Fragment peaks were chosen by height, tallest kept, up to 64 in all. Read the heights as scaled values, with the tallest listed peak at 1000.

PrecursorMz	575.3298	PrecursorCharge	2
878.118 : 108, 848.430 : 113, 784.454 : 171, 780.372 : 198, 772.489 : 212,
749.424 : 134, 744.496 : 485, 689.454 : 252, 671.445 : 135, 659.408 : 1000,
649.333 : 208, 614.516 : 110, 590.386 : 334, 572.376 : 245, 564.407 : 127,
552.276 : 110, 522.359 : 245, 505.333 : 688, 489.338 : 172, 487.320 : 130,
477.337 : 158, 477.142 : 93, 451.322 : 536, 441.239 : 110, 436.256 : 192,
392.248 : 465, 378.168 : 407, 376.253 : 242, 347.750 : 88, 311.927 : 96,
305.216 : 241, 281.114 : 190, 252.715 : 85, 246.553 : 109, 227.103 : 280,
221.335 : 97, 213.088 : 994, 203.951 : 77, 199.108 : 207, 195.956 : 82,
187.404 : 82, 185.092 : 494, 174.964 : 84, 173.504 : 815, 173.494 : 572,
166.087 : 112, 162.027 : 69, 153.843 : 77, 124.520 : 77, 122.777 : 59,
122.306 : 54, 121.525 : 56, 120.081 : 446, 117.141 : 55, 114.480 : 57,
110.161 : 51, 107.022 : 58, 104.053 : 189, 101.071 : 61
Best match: [TMTpro]-SLPGLPDF
Confidence: 99%
Alternatives: none in contention
Modified residues: a TMTpro tag on the N-terminus; Chemical formula: C48[13C]7H85N9[15N]2O15; Precursor error: +4.2 ppm; Intensity explained: 34%; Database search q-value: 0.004; Protein's organism: Mus musculus; Observed mass: 1148.645 Da
Matched peaks:
mz,ion
166.087,y1
281.114,y2
378.168,y3
392.248,b1
505.333,b2
659.408,b4
772.489,b5
487.320,b2-H2O
477.337,a2
744.496,a5
120.081,imm(F)
305.216,intact tag

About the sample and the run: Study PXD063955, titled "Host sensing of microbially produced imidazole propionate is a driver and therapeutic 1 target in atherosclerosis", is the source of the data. Species of origin: Mus musculus. Digestion protease: trypsin. These are HCD spectra acquired on Orbitrap Fusion.